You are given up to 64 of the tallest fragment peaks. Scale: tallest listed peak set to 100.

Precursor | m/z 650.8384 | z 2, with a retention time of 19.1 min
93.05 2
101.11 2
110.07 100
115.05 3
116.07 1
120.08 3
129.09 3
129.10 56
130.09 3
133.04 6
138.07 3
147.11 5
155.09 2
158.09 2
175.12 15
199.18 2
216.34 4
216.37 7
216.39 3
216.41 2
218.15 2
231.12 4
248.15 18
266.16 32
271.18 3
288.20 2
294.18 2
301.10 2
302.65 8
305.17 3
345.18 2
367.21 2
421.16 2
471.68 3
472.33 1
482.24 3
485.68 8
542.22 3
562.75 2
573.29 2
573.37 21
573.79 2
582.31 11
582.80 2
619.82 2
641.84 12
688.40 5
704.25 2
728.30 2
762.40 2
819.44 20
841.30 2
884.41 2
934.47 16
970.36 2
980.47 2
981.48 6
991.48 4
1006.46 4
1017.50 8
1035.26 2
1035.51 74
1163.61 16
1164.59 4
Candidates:
  HKTDMDTALIR, probability 99%
PTMs: none
Precursor error: +1.3 ppm
Share of listed intensity explained: 67%
From protein: T complex protein 1 subunit zeta (EmuJ_000140900, A0A077RCZ4)
Position in protein: 201-211
Taxon: Echinococcus multilocularis
Precursor neutral mass: 1299.662 Da
Residues whose order the peaks leave open: A8-L9
Labelled peaks:
- y1, 175.12
- y2, 288.20
- y4, 472.33
- y5, 573.37
- y6, 688.40
- y7, 819.44
- y8, 934.47
- y9, 1035.51
- y10, 1163.61
- y10(2+), 582.31
- b2, 266.16
- b3, 367.21
- b4, 482.24
- b6, 728.30
- y1-NH3, 158.09
- y2-NH3, 271.18
- y9-H2O, 1017.50
- y10-NH3(2+), 573.79
- b2-H2O, 248.15
- precursor-H2O(2+), 641.84
- internal-KTD, 345.18
- immonium K, 101.11
- immonium H, 110.07

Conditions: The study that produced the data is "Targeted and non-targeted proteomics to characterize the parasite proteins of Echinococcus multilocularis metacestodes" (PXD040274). In terms of species, the sample is from Echinococcus multilocularis. Experimental condition: material: metacestode vesicle tissue; method: nanoLC C18, Q Exactive, data-dependent label-free. Enzymatic digestion was performed using trypsin. Peptides were fragmented with HCD.